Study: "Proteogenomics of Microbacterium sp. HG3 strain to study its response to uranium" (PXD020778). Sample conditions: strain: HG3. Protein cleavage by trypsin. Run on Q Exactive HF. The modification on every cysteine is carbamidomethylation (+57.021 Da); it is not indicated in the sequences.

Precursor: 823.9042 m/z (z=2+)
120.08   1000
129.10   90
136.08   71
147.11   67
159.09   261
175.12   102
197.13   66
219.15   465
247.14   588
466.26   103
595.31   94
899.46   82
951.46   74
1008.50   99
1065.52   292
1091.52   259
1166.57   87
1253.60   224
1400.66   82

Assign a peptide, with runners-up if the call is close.
VFFSTGGGEAVETAFK
Assignment confidence: 99%

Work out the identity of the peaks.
{"y1": 147.11, "y4": 466.26, "y5": 595.31, "y10": 1008.50, "y11": 1065.52, "y12": 1166.57, "y13": 1253.60, "y14": 1400.66, "b2": 247.14, "y1-H2O": 129.10, "a2": 219.15, "Imm-F": 120.08}